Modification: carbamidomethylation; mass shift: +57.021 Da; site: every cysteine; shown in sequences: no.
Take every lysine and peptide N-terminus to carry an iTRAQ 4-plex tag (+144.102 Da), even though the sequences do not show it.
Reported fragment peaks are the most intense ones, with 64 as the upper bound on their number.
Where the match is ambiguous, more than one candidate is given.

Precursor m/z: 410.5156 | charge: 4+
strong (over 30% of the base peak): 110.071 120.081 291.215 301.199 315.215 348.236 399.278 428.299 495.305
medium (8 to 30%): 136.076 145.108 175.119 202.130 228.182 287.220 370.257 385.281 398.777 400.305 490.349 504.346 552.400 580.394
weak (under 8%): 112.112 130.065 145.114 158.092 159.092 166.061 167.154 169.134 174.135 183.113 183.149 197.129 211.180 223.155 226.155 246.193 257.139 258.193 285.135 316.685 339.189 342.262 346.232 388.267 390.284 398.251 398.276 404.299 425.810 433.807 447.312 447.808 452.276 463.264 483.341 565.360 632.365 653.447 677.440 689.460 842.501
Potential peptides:
- GLIPKPLHFGK | firm, 99%
Modifications: only the fixed ones; Chemical formula: C71[13C]9H131N18[15N]3O15; Monoisotopic mass: 1638.0347 Da; Share of listed intensity explained: 72%; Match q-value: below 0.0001; Source protein: Cylicin-2 (Cylc2, A0A571BEE2); Taxon: Mus musculus
Ion assignments:
110.071 immonium H
399.278 b_5^2
348.236 y_2
495.305 y_3
291.215 y_1
120.081 immonium F
315.215 b_2
428.299 b_3
145.108 whole tag
287.220 a_2
504.346 b_7^2
202.130 b_1
580.394 internal IPKP
400.305 a_3
370.257 internal PK
316.685 y_4^2
632.365 y_4
483.341 internal IPK
257.139 internal HF-CO
174.135 a_1
447.808 b_6^2
285.135 internal HF
842.501 y_6
342.262 internal PK-CO

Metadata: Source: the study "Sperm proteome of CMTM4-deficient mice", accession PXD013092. Organism: Mus musculus. Conditions of this sample: material: sperm; itraq mix: Cmtm4 knockout and wild type. The digest was prepared with trypsin. Run on Q Exactive.